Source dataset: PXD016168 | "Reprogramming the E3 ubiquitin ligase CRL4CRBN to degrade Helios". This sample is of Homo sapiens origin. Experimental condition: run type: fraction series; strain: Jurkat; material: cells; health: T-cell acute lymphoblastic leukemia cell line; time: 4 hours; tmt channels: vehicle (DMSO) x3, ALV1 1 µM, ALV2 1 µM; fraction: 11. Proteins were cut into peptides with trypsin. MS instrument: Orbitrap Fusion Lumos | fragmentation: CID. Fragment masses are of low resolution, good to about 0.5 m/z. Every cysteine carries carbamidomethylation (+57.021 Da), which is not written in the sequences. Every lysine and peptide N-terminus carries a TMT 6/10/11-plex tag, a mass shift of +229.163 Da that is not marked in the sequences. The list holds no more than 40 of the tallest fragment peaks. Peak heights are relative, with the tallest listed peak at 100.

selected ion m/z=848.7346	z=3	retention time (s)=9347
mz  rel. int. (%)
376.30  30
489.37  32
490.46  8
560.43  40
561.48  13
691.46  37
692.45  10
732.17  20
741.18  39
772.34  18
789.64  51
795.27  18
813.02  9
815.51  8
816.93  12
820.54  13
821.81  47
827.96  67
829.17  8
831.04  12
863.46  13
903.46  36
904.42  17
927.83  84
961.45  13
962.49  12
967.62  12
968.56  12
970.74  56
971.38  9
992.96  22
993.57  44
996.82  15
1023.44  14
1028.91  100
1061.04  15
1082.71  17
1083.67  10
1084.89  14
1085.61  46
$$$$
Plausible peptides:
1. EEM(ox)HMPTTMEDFEMALK | 70%
2. EEMHM(ox)PTTMEDFEMALK | 20%
3. EEMHMPTTM(ox)EDFEMALK | 5%
Source protein: Katanin p60 ATPase-containing subunit A1 (KATNA1, O75449)
Organism: Homo sapiens
Measured neutral mass: 2543.182 Da
Identified fragments for the leading candidate: 376.30 is y1, 489.37 is y2, 560.43 is y3, 691.46 is y4, 820.54 is y5, 967.62 is y6, 1082.71 is y7, 821.81 is y12^2+, 772.34 is b4, 903.46 is b5, 732.17 is b10^2+, 789.64 is b11^2+, 927.83 is b13^2+, 992.96 is b14^2+, 1028.91 is y15^2+ or b15^2+, 490.46 is y2 isotope, 561.48 is y3 isotope, 692.45 is y4 isotope, 904.42 is b5 isotope, 1083.67 is y7 isotope